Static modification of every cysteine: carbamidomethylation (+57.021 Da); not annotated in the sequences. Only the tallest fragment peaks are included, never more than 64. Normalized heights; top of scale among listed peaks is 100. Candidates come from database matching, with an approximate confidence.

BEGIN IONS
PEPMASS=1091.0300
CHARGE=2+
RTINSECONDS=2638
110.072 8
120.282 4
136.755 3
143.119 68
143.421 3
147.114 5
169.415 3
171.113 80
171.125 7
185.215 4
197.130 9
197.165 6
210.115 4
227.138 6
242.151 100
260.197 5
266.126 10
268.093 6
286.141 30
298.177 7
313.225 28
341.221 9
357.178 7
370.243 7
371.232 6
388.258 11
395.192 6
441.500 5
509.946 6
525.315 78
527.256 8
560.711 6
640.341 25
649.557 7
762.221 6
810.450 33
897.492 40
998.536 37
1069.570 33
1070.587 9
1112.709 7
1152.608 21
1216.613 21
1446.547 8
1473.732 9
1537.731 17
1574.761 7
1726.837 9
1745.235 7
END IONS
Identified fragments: y1 +K at 147.114, y2 +L at 260.197, y3 +Q at 388.258, y4 +H at 525.315, y5 +D at 640.341, y7 +GL at 810.450, y8 +S at 897.492, y9 +T at 998.536, y10 +A at 1069.570, y11 +M(+15.99) at 1216.613, y14 +GTY at 1537.731, b2 +AV at 171.113, b3 +A at 242.151, b4 +V at 341.221, y3-NH3 at 371.232, y11-CH4SO at 1152.608, y14-CH4SO at 1473.732, a2 at 143.119, a4 at 313.225, internal HQ at 266.126, internal AVD at 286.141, imm H at 110.072
Rank 1: AVAVDSTGTYM(+15.99)ATSGLDHQLK
Match confidence: 0.99
Formula: C92H149N25O34S | Calculated mass: 2180.0419 Da | Precursor error: +1.6 ppm | Backbone bonds with an ion: 14 of 20 | Order taken from the database: A1-V2, D5-T7, G8-Y10, G15-L16

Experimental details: Sample from Homo sapiens. The digest was prepared with trypsin. Fragmentation method: HCD.